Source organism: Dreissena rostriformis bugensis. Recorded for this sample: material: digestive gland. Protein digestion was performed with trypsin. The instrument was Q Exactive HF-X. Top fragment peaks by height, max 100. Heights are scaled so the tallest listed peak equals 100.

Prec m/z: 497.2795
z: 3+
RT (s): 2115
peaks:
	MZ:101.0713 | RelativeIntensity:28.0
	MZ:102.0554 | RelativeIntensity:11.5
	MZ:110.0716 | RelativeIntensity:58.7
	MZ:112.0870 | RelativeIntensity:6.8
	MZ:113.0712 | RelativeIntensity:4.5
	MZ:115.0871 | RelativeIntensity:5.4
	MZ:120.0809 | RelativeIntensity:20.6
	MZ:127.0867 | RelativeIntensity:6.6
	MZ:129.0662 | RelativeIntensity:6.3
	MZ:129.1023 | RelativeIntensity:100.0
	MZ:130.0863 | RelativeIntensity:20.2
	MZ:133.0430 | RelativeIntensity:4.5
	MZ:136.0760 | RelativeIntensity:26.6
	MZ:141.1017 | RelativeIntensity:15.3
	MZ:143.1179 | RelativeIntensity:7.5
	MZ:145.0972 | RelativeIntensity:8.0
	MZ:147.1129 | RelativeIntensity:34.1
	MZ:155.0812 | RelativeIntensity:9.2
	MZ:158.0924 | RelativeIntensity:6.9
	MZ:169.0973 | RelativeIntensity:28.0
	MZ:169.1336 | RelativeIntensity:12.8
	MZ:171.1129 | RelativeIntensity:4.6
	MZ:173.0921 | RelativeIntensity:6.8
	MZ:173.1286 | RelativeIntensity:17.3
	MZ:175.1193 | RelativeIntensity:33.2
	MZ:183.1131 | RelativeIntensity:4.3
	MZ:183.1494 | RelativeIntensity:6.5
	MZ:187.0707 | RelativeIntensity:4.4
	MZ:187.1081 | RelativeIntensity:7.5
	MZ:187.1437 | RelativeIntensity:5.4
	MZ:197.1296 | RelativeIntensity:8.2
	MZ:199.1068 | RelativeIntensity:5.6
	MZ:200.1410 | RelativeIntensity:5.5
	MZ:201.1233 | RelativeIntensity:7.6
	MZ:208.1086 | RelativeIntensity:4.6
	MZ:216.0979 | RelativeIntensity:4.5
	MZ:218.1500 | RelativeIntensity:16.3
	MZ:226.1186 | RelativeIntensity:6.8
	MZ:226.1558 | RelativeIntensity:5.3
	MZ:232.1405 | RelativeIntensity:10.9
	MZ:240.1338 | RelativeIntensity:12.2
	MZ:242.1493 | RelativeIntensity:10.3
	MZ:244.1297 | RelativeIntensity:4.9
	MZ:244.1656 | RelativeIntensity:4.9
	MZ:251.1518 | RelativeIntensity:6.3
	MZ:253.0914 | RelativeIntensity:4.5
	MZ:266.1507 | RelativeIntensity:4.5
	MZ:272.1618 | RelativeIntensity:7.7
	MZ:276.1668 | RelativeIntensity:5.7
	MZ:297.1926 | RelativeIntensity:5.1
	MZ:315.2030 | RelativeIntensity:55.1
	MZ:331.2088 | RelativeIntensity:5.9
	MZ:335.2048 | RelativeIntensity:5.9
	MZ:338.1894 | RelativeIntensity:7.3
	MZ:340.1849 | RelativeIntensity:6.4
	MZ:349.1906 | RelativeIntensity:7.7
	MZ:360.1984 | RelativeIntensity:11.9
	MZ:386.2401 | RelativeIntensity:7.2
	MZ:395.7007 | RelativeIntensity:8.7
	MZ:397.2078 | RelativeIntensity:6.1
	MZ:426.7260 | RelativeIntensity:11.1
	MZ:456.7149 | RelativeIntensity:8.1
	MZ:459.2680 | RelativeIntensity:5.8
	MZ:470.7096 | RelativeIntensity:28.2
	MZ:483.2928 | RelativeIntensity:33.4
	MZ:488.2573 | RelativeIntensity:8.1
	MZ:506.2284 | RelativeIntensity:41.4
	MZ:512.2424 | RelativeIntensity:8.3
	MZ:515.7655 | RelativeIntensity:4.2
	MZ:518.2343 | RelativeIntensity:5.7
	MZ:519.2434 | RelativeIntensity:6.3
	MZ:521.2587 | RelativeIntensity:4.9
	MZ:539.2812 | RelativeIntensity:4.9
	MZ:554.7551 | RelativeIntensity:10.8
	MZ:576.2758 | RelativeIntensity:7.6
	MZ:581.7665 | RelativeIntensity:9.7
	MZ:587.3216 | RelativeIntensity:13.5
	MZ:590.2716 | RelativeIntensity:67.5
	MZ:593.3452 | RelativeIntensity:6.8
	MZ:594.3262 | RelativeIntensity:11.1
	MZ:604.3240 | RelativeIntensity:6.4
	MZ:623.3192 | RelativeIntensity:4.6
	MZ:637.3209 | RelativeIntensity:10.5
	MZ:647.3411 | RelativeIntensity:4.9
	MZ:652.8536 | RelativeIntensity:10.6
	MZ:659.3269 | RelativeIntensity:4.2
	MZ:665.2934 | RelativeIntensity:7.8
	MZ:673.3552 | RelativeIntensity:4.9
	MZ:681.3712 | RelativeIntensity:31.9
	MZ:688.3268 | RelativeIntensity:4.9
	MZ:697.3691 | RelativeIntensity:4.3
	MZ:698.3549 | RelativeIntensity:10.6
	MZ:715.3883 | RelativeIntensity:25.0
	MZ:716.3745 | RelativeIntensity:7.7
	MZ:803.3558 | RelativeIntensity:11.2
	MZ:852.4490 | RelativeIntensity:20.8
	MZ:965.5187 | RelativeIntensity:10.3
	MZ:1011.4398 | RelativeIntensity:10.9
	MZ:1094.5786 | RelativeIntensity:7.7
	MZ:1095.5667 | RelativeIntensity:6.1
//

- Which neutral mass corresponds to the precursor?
  1488.817 Da; that is (m/z − 1.00728) times 3.

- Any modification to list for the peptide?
  No modifications to list.

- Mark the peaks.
  101.0713  immonium Q
102.0554  immonium E
110.0716  immonium H
112.0870  immonium R-NH3
158.0924  y1-NH3
169.0973  b2-NH3
175.1193  y1
266.1507  b3-NH3
331.2088  y3
340.1849  int(PLE)
397.2078  int(GPLE)
426.7260  y7++
459.2680  y4
539.2812  y9-NH3++
587.3216  y5
604.3240  y10++
652.8536  y11++
681.3712  y12++
698.3549  y6-NH3
715.3883  y6
852.4490  y7
965.5187  y8
1094.5786  y9

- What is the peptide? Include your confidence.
  KGPLELHQQQGVR
Confidence in the match: 0.99

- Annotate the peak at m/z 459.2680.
  m/z: 459.2680 | Ion: y4 | Description: the last 4 residues (QGVR), charge 1+

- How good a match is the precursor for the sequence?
  Expected m/z 497.2793; deviation +0.4 ppm.